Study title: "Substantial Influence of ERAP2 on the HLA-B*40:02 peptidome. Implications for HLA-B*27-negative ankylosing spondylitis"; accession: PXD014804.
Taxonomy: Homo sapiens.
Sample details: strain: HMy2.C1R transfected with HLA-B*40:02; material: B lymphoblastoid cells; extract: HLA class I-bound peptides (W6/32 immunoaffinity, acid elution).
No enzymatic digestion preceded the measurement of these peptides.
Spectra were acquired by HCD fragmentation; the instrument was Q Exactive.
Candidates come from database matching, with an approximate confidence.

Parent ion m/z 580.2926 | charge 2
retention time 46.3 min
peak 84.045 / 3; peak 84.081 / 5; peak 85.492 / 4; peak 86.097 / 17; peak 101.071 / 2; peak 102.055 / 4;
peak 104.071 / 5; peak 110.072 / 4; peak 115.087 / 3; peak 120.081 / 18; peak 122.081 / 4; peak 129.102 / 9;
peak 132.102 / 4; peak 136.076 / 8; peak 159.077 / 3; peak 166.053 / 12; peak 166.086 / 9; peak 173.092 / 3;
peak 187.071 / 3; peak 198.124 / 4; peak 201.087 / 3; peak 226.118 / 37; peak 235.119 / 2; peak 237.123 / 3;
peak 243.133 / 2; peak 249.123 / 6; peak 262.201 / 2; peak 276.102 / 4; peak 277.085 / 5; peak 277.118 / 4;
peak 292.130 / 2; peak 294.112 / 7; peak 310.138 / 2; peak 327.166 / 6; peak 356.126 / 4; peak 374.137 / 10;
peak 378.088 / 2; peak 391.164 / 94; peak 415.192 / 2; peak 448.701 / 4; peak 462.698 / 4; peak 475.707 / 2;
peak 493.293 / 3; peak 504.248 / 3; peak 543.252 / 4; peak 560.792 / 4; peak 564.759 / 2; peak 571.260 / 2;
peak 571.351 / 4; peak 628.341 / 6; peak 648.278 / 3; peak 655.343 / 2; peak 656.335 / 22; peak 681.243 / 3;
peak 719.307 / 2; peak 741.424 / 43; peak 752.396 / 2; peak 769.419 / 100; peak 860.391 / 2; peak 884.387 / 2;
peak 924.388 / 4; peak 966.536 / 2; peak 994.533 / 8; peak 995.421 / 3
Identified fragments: 84.045 (imm. E-H2O) | 86.097 (imm. L/I) | 101.071 (imm. Q) | 102.055 (imm. E) | 166.053 (y1) | 198.124 (int. PQ-CO) | 226.118 (int. PQ) | 276.102 (y2-H2O) | 277.085 (y2-NH3) | 294.112 (y2) | 327.166 (y3-CH4SO) | 374.137 (y3-NH3) | 391.164 (y3) | 415.192 (b3) | 504.248 (y4) | 543.252 (b4) | 628.341 (a5) | 656.335 (b5) | 741.424 (a6) | 752.396 (b6-NH3) | 769.419 (b6) | 966.536 (a8) | 994.533 (b8)
Putative peptide: REEQLIPQM(ox) 99%
PTMs: oxidation on M9 | Chemical formula: C48H82N14O17S | Calculated monoisotopic mass: 1158.5703 Da | Mass error: +0.3 ppm | Backbone bonds with an ion: 6 of 8 | Source protein: PH-interacting protein (PHIP, Q8WWQ0) | Protein positions: 613-621 | Organism: Homo sapiens | Neutral mass: 1158.571 Da | Stretches of unproven order: R1-E3